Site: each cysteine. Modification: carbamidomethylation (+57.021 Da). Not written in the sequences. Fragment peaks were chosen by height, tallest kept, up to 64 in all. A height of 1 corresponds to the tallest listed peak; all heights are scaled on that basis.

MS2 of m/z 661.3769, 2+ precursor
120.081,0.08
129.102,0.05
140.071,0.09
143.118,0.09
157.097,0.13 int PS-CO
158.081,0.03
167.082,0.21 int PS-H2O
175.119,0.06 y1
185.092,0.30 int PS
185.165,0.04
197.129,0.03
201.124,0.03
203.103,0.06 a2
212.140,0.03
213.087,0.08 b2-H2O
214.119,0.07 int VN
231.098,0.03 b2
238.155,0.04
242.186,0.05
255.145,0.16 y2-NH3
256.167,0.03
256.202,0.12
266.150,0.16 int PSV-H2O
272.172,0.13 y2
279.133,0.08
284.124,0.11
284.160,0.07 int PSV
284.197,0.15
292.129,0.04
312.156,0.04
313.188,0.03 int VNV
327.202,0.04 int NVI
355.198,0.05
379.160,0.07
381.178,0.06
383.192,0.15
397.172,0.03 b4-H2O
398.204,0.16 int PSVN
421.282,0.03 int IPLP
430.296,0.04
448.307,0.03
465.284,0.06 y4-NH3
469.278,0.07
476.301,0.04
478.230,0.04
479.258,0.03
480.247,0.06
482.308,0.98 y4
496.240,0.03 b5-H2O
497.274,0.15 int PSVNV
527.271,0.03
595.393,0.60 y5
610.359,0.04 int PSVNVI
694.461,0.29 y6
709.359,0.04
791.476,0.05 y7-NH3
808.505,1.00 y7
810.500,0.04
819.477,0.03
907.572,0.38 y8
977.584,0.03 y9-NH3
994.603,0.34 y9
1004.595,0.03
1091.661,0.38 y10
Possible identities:
  ETPSVNVIPLPR	99%
Modifications: none; Calculated mass: 1320.7402 Da; Precursor error: -0.7 ppm; Share of listed intensity explained: 76%; Bonds covered: 9 of 11; Species: Mus musculus; Measured neutral mass: 1320.739 Da; Order not shown by the fragments: E1-T2, P9-L10

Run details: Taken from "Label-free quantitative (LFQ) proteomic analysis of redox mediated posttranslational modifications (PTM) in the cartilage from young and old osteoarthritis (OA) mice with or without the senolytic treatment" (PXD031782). Source organism: Mus musculus. The sample: strain: C57BL/6; material: knee joint cartilage; health: osteoarthritis (anterior cruciate ligament transection). The proteins had been digested by trypsin. Measurements were performed with Q Exactive HF as the instrument.